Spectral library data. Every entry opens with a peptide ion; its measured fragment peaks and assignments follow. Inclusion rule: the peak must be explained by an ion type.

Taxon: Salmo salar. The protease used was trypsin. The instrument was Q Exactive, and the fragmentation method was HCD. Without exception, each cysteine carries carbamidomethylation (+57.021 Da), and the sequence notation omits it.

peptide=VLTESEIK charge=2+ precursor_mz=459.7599
129.102	40	y1-H2O
130.086	22	y1-NH3
147.113	45	y1
185.164	100	a2
203.102	9	internal TE-CO
213.159	26	b2
217.081	10	internal ES
231.096	15	internal TE
242.185	10	y2-H2O
260.197	66	y2
296.196	10	b3-H2O
447.168	13	internal TESE
476.272	21	y4
605.314	7	y5
706.361	61	y6
819.444	13	y7
P(correct): 99%

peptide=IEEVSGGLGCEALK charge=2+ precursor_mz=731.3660
102.055	7	imm. E
129.102	6	y1-H2O
130.086	8	y1-NH3
147.113	16	y1
187.108	3	internal VS
201.123	18	internal EV-CO
202.082	3	internal SGG
211.107	4	internal EV-H2O
215.139	68	a2
218.059	3	internal GC
228.134	4	internal GGL
229.118	5	internal EV
231.097	4	internal EE-CO
241.082	6	internal EE-H2O
243.134	100	b2
259.092	20	internal EE
260.197	5	y2
331.233	8	y3
340.148	6	internal EEV-H2O
344.182	2	a3
347.100	2	internal GCE
358.161	7	internal EEV
361.117	3	internal CEA
372.176	55	b3
418.139	4	internal GCEA
443.251	5	y4-NH3
460.277	4	y4
471.246	4	b4
620.307	5	y5
677.328	26	y6
790.410	6	y7
847.433	10	y8
904.454	26	y9
991.486	50	y10
1090.558	10	y11
1219.599	7	y12
P(correct): 99%

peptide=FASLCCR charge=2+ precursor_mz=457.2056
120.081	100	imm. F
133.043	8	imm. C(cam)
175.119	19	y1
191.118	29	a2
219.113	9	b2
495.178	14	y3
695.297	30	y5
766.334	14	y6
P(correct): 99%

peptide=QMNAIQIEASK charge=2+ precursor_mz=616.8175
101.071	18	a1
129.102	21	y1-H2O
130.086	14	y1-NH3
147.112	23	y1
158.092	10	internal NA-CO
186.087	9	internal NA
216.134	8	y2-H2O
232.111	26	a2
234.144	32	y2
242.095	21	b2-H2O
242.149	10	internal IQ
243.079	14	b2-NH3
243.133	5	internal IE
260.106	13	b2
287.171	8	y3-H2O
299.171	9	internal NAI
305.181	24	y3
313.187	5	internal AIQ
314.171	5	internal IEA
356.136	9	b3-H2O
357.122	100	b3-NH3
371.189	4	internal QIE
416.212	11	y4-H2O
427.174	11	b4-H2O
428.159	46	b4-NH3
434.224	26	y4
442.228	5	internal QIEA
445.185	4	b4
540.255	7	b5-H2O
541.248	5	b5-NH3
547.309	30	y5
607.812	42	prec-H2O++
657.353	13	y6-H2O
658.341	26	y6-NH3
668.312	10	b6-H2O
675.363	38	y6
781.391	6	b7-H2O
788.446	24	y7
859.475	14	y8
910.441	8	b8-H2O
973.524	20	y9
P(correct): 99%